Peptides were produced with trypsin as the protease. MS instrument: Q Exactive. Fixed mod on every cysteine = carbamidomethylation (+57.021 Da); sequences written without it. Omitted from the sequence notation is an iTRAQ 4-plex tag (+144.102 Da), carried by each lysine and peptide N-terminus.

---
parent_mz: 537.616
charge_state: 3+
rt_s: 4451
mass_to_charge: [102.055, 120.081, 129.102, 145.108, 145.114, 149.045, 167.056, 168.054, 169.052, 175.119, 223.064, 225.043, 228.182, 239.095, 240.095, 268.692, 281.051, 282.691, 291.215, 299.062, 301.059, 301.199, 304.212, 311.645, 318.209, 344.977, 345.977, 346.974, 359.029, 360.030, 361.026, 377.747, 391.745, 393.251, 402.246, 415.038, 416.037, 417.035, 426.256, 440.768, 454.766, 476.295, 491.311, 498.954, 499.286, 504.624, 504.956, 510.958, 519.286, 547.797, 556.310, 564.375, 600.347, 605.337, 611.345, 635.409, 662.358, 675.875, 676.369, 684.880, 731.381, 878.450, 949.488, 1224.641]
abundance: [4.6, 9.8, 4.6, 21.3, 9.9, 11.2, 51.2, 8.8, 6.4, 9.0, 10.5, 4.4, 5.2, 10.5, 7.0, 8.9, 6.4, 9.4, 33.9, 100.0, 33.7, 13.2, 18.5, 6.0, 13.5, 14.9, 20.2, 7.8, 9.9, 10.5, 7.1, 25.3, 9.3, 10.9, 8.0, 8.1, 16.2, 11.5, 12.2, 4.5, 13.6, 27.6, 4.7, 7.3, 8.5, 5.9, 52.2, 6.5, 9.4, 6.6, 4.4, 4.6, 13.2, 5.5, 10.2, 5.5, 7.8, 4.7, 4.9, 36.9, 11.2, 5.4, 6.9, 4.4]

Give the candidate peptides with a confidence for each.
- FKAFS[+79.9663]GEGQK (99%)

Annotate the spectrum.
- 102.055: imm(E)
- 120.081: imm(F)
- 145.108: cleaved tag
- 282.691: b2++
- 291.215: y1
- 318.209: b3++
- 391.745: b4++
- 402.246: y2-NH3
- 426.256: b5-H3PO4++
- 454.766: b6-H3PO4++
- 476.295: y3
- 491.311: int. KAF
- 504.956: precursor-H3PO4+++
- 519.286: b7-H3PO4++
- 547.797: b8-H3PO4++
- 564.375: b2
- 605.337: y4
- 611.345: y9-H3PO4++
- 635.409: b3
- 662.358: y5
- 731.381: y6-H3PO4
- 878.450: y7-H3PO4

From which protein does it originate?
UBX domain-containing protein 2B (Ubxn2b, Q0KL01), residues 212 to 221.

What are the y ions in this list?
y1, y3, y4 and y5.

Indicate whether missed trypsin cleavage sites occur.
No cut occurred after K2, so the count is 1.